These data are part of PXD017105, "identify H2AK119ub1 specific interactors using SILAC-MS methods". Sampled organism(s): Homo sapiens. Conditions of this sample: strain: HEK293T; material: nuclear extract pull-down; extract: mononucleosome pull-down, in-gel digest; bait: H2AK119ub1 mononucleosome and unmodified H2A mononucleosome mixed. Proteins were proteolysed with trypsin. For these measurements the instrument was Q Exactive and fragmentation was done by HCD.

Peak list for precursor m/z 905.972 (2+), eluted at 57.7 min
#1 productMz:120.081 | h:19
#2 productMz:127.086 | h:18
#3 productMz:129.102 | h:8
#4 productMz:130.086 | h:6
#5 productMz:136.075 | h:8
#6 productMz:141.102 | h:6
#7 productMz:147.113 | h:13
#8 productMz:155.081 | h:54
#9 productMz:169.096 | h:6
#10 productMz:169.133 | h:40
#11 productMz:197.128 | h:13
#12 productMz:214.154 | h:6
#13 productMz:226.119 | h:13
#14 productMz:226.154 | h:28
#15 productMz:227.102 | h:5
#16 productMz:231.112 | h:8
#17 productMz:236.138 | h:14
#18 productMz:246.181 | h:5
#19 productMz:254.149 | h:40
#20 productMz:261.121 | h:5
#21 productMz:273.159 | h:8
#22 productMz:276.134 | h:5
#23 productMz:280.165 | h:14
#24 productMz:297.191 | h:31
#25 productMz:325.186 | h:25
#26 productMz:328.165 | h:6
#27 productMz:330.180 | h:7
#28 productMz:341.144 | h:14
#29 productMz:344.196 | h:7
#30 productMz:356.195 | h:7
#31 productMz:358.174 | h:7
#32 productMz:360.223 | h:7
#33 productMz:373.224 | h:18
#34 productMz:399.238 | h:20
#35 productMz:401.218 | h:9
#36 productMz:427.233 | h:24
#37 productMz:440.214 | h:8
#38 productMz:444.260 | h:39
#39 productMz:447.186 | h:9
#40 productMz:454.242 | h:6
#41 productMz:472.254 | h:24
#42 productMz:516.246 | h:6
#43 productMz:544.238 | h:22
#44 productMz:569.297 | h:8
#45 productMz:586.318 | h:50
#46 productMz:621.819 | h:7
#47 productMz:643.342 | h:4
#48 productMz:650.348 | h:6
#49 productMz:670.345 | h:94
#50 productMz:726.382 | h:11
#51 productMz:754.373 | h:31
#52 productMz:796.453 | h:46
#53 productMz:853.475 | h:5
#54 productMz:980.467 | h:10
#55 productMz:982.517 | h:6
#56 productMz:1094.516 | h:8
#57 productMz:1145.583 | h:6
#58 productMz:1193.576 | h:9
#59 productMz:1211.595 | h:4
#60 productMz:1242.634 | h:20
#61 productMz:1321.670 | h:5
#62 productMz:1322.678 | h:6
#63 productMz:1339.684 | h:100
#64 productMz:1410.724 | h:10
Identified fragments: 120.081 immonium F, 127.086 a2+, 129.102 y1-H2O+, 130.086 y1-NH3+, 136.075 immonium Y, 141.102 int(AP-CO), 147.113 y1+, 155.081 b2+, 169.096 int(AP), 169.133 int(PV-CO), 197.128 int(PV), 226.154 a3+, 227.102 int(PE), 236.138 b3-H2O+, 246.181 y2+, 254.149 b3+, 261.121 int(PY), 341.144 int(PEN), 344.196 int(PVF), 358.174 int(PPY), 360.223 y3+, 373.224 a4+, 401.218 b4+, 440.214 int(PENV), 444.260 a5+, 447.186 int(PYE(cam)), 454.242 b5-H2O+, 472.254 b5+, 544.238 int(PPYE(cam)), 586.318 y5+, 621.819 y10++, 650.348 int(PLPENV), 670.345 y11++, 754.373 int(PPYE(cam)PL), 796.453 y7+, 982.517 y8+, 1145.583 y9+, 1242.634 y10+, 1321.670 y11-H2O+, 1322.678 b12+, 1339.684 y11+, 1410.724 y12+
Hits:
* GPVFAPPYE(cam)PLPENVK, 75%
* something unlisted, 25%
Precursor neutral mass: 1809.929 Da